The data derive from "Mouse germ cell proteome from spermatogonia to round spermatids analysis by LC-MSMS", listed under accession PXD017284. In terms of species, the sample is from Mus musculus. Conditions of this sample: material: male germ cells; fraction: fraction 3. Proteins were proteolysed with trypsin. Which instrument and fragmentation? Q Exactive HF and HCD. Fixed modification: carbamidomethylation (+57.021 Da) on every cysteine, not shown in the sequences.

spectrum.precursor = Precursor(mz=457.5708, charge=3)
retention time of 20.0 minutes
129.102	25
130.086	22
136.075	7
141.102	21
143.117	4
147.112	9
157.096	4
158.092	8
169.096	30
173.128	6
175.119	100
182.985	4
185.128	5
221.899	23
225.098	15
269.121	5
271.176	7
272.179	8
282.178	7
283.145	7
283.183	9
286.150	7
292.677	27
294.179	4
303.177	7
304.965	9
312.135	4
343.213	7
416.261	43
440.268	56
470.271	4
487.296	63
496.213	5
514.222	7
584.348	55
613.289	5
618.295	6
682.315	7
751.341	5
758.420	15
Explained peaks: 175.119 (y1 +R) | 303.177 (y2 +Q) | 416.261 (y3 +L) | 487.296 (y4 +A) | 584.348 (y5 +P) | 292.677 (y5^2) | 758.420 (y7 +SS) | 514.222 (b5) | 613.289 (b6 +V) | 158.092 (y1-17) | 286.150 (y2-17) | 470.271 (y4-17) | 496.213 (b5-18) | 682.315 (b7-18) | 141.102 (internal-PA-28) | 169.096 (internal-PA) | 185.128 (internal-AL) | 225.098 (internal-SH) | 282.178 (internal-PAL)
Peptide call: TTSHSVSSPALQR [confident, 99%]
Mods: none
Elemental formula: C56H95N19O21
Calculated mass: 1369.6950 Da
Mass error: -3.2 ppm
Protein match: Predicted gene, 61616 (Gm61616, A0ABA7IXC9)
Protein positions: 472-484
Observed mass: 1369.691 Da
Residues the ladder does not order: T1-S5